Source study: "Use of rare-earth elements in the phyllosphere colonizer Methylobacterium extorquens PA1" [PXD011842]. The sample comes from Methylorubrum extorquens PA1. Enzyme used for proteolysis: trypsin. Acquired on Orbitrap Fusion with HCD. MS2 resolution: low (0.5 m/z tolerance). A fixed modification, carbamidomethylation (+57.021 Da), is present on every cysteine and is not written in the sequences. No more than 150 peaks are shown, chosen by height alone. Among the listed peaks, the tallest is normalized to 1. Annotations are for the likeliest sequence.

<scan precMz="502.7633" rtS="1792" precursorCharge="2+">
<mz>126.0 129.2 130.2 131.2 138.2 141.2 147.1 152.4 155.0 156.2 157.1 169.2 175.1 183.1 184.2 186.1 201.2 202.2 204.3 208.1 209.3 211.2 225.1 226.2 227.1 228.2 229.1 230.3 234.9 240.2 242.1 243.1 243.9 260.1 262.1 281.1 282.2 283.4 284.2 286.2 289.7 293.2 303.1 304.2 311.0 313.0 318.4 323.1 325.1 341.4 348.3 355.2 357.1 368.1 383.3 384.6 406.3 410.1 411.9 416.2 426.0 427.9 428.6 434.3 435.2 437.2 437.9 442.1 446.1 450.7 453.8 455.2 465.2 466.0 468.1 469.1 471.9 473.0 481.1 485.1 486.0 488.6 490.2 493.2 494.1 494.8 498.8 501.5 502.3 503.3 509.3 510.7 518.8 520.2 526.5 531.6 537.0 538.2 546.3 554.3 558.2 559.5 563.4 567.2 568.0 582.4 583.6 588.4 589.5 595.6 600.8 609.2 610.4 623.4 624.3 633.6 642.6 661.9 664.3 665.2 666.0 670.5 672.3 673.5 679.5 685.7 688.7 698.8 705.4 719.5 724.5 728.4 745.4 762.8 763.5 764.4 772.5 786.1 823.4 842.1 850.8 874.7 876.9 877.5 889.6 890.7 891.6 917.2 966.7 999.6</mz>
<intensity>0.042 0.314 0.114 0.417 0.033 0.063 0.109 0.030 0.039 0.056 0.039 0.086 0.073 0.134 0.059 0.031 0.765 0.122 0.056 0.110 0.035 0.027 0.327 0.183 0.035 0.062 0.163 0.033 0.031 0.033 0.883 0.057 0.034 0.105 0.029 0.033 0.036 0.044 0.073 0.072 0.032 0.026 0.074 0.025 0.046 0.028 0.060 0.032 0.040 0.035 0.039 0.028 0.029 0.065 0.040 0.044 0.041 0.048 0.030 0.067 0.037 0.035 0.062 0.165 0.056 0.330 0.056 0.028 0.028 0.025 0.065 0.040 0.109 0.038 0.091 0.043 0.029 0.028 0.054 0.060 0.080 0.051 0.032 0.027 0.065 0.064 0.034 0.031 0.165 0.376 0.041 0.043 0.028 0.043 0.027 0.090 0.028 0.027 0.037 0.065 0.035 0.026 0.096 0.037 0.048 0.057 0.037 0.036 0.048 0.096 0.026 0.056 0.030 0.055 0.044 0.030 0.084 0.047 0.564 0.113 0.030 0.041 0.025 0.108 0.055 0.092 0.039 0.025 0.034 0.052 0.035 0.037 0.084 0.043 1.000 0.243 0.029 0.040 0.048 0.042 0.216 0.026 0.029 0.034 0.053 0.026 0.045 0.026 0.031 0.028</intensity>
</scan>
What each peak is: 175.1 y1, 434.3 y3, 563.4 y4, 664.3 y5, 763.5 y6, 891.6 y7, 242.1 b2, 745.4 y6-18, 225.1 b2-17, 435.2 y3 iso1, 665.2 y5 iso1, 764.4 y6 iso1
Plausible peptides:
1) LQVTEMQR (confidence 99%)
Modifications: none | Formula: C41H73N13O14S | Monoisotopic mass: 1003.5121 Da | Error: -0.0 ppm | Intensity explained: 29% | Cleavages seen: 6 of 7 | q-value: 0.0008 | Measured neutral mass: 1003.512 Da | Order not shown by the fragments: M6-Q7